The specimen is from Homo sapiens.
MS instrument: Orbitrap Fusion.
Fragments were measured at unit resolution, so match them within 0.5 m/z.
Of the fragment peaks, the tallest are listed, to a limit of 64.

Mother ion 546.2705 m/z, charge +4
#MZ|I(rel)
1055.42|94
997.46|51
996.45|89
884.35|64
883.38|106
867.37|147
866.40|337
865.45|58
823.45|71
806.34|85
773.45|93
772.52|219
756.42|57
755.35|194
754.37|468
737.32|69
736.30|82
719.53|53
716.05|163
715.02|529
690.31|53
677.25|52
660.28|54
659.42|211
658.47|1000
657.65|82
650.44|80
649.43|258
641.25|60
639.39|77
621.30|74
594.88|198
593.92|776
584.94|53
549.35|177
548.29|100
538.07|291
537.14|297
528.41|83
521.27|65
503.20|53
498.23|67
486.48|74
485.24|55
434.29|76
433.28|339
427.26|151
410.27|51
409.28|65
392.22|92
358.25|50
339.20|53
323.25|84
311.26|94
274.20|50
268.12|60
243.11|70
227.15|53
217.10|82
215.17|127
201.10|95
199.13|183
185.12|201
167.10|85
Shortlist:
- K[Label:13C(6)15N(2)]GESQTDIEITR[Label:13C(6)15N(4)]EEDFTR[Label:13C(6)15N(4)] (0.99)
PTMs: a heavy SILAC label on K1, a heavy SILAC label on R12 and a heavy SILAC label on R18 | Theoretical neutral mass: 2181.0544 Da | Precursor error: -0.7 ppm | Explained intensity: 60% | Backbone bonds with an ion: 11 of 17 | Precursor neutral mass: 2181.053 Da | Order taken from the database: K1-E3, Q5-T6, I10-R12, F16-T17
Fragment ions:
167.10  y1-H2O
185.12  y1
217.10  y3^2
268.12  y2-H2O
323.25  b3
339.20  y5^2
392.22  b4-H2O
410.27  b4
433.28  y3
521.27  b5-NH3
548.29  y4
593.92  y9^2
621.30  b6-H2O
639.39  b6
649.43  y10-H2O^2
658.47  y10^2
677.25  y5
715.02  y11^2
736.30  b7-H2O
754.37  b7
755.35  b7 isotope
772.52  y12^2
806.34  y6
866.40  b15-H2O^2
996.45  b9
997.46  b9 isotope
1055.42  y8-H2O